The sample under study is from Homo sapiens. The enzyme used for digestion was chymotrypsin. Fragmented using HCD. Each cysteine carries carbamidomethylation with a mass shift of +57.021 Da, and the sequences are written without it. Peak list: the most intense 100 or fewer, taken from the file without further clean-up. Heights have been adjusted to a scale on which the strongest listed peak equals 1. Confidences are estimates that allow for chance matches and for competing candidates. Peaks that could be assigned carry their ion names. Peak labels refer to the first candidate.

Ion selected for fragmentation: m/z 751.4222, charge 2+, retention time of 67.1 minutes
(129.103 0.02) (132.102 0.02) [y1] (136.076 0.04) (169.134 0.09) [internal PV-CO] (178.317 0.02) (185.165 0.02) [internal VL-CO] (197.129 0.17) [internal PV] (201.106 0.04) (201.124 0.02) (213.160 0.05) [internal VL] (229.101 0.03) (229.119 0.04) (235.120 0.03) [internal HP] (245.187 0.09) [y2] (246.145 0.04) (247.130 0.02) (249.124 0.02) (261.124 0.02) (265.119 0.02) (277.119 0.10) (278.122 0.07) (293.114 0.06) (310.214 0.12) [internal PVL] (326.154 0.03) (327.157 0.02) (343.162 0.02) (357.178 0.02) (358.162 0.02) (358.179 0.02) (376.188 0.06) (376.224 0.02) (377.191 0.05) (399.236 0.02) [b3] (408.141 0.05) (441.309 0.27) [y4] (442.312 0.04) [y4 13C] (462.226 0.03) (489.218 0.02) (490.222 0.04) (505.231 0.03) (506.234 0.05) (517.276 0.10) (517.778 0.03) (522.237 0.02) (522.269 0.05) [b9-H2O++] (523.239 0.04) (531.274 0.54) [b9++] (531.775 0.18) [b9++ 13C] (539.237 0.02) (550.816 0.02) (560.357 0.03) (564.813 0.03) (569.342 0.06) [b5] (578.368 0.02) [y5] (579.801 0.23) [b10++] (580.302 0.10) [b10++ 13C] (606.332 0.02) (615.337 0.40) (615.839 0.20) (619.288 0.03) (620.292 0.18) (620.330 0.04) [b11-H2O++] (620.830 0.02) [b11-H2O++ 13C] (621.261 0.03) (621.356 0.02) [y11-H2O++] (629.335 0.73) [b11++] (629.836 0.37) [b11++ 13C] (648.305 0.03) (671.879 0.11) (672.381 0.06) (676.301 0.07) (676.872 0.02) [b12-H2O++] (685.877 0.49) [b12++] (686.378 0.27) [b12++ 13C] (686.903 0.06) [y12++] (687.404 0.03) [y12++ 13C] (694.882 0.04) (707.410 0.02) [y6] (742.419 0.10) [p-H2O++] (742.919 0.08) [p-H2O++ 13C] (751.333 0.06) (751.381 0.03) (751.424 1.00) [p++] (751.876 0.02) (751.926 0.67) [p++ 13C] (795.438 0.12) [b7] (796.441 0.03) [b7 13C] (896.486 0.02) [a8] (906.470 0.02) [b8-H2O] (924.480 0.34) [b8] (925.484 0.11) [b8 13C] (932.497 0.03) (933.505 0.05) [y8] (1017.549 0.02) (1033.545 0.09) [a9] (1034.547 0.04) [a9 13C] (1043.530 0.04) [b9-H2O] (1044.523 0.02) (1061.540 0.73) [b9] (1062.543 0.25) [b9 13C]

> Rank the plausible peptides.
ELRVAPEEHPVLL
Conf.: very high, 99%

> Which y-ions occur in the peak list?
y1, y2, y4, y5, y6, y8 and y12.

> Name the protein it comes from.
Actin, cytoplasmic 2 (ACTG1, P63261), residues 93 to 105 (shared; other genes: 2).

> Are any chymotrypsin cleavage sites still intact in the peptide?
It contains 2, located after L2 and L12.

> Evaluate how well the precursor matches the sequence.
The calculated m/z equals 751.4223; accordingly, the error equals -0.1 ppm.